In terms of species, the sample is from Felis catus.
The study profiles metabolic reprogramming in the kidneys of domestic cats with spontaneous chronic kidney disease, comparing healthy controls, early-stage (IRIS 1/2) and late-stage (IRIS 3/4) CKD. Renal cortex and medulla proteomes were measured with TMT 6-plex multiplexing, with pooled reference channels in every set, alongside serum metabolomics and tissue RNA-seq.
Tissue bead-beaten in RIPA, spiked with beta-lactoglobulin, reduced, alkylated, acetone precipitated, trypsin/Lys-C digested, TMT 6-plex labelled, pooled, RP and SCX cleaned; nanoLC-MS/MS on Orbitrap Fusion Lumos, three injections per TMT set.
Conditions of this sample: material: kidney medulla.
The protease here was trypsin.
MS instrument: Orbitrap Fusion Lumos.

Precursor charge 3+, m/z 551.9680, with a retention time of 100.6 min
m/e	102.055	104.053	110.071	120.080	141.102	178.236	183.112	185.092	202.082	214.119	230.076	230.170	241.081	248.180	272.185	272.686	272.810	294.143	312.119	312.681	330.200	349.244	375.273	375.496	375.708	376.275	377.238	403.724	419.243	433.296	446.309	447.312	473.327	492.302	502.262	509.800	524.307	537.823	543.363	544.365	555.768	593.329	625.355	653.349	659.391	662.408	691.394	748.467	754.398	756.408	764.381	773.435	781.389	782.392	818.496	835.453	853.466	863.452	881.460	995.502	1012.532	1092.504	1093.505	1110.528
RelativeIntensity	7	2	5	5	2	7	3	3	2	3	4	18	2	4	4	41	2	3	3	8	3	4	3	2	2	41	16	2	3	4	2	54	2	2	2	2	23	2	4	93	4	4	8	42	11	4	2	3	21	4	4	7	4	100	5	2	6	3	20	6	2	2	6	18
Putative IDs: {"[+229.1629]-FFEEVNDPAK[+229.1629]": "99%"}
PTMs: a TMT 6/10/11-plex tag on the N-terminus and a TMT 6/10/11-plex tag on K10; Formula: C71[13C]8H118N14[15N]2O22; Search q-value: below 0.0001; From protein: Very long-chain specific acyl-CoA dehydrogenase, mitochondrial (ACADVL, A0ABI7XNW4); Protein positions: 112-121; Species: Felis catus; Observed mass: 1652.882 Da
Peak annotations:
376.275 y1 +K[+229.1629]
447.312 y2 +A
544.365 y3 +P
272.686 y3(2+)
659.391 y4 +D
330.200 y4(2+)
773.435 y5 +N
377.238 b1 +[+229.1629]-F
524.307 b2 +F
653.349 b3 +E
782.392 b4 +E
881.460 b5 +V
995.502 b6 +N
1110.528 b7 +D
756.408 y5-NH3
764.381 b4-H2O
863.452 b5-H2O
1093.505 b7-NH3
349.244 a1
625.355 a3
754.398 a4
853.466 a5
202.082 internal-ND-CO
214.119 internal-VN
230.076 internal-ND
102.055 immonium E
120.080 immonium F
230.170 whole tag